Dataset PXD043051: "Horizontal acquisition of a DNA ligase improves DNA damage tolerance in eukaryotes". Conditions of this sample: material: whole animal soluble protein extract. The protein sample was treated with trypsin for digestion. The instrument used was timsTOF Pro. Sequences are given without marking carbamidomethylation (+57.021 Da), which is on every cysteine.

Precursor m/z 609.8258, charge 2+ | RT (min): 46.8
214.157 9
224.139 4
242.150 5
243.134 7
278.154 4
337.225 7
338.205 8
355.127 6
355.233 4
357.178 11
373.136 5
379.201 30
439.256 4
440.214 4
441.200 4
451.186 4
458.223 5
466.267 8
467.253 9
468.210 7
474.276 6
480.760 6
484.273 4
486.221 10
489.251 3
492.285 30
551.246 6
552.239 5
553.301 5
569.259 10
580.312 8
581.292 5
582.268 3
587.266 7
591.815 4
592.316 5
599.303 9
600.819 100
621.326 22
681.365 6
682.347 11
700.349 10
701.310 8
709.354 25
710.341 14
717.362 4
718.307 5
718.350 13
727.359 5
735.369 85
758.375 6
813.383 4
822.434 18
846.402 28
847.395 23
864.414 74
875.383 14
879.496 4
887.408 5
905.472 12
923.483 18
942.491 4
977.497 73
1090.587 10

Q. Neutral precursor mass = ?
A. By the relation M = (m/z − 1.00728) × 2, M is 1217.637 Da.

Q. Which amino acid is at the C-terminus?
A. K, that is, lysine.

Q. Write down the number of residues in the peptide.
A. 10 residues long.

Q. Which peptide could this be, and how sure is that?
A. QLLENELTMK (confident, 99%)

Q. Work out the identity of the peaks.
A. 214.157 = a2+ | 224.139 = b2-H2O+ | 242.150 = b2+ | 243.134 = internal-LE | 278.154 = y2+ | 337.225 = b3-H2O+ | 338.205 = b3-NH3+ | 355.127 = internal-ENE-H2O | 355.233 = b3+ | 357.178 = internal-LEN | 373.136 = internal-ENE | 379.201 = y3+ | 458.223 = internal-NELT | 466.267 = b4-H2O+ | 467.253 = b4-NH3+ | 474.276 = y4-H2O+ | 484.273 = b4+ | 486.221 = internal-LENE | 489.251 = y8++ | 492.285 = y4+ | 580.312 = b5-H2O+ | 581.292 = b5-NH3+ | 600.819 = p-H2O++ | 621.326 = y5+ | 709.354 = b6-H2O+ | 710.341 = b6-NH3+ | 717.362 = y6-H2O+ | 718.350 = y6-NH3+ | 727.359 = b6+ | 735.369 = y6+ | 822.434 = b7-H2O+ | 846.402 = y7-H2O+ | 847.395 = y7-NH3+ | 864.414 = y7+ | 923.483 = b8-H2O+ | 977.497 = y8+ | 1090.587 = y9+

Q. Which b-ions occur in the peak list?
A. b2, b3, b4 and b6.

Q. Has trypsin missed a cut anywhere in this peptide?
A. No missed cleavages.